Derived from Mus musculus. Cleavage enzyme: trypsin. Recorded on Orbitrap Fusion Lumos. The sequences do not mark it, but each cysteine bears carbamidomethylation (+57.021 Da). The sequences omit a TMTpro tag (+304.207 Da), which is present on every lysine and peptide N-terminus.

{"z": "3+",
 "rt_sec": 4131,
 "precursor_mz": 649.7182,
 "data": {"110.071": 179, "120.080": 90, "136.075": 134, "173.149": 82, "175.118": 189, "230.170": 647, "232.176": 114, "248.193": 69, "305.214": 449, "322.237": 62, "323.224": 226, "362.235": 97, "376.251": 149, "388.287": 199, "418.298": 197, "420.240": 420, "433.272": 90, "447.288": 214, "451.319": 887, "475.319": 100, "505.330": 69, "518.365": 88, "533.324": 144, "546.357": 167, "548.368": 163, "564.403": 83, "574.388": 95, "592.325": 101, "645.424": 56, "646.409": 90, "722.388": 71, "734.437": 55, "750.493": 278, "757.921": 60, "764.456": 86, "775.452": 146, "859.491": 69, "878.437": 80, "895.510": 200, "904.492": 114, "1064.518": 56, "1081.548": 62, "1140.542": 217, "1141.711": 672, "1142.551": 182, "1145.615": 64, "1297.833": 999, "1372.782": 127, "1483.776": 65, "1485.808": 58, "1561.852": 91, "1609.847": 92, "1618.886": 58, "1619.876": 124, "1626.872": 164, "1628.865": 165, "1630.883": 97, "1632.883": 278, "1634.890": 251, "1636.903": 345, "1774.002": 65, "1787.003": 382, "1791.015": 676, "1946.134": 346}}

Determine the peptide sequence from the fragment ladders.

Precursor: m/z 649.7182; charge: 3+; neutral mass: 1946.133 Da.

For the b series, read from the N-terminus and start from a proton (1.007):
b1 420.240: +419.233 = D with the terminal +304.21
b2 533.324: +113.084 = L/I
b3 646.409: +113.085 = L/I
b4 775.452: +129.043 = E
b5 904.492: +129.040 = E
b6 1064.518: +160.026 = C(+57.02)
Last b ion to MH+ minus water: 864.61 = a mass that would fit K(+304.21) + K(+304.21)

Putting the steps together: DLLEEC<gap 864.61>. This is not a full sequence. L is written for L/I.

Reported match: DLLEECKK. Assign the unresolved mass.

K[TMTpro]K[TMTpro] accounts for the 864.61 gap (calc. 864.604).
Its calculated mass is 1946.133 Da, and the precursor gives 1946.133.

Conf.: firm, 99%
Assignments: whole tag at 305.214; b_1 at 420.240; y_1 at 451.319; a_2 at 505.330; b_2 at 533.324; b_3 at 646.409; y_7(2+) at 764.456; b_4 at 775.452; b_5 at 904.492; b_6 at 1064.518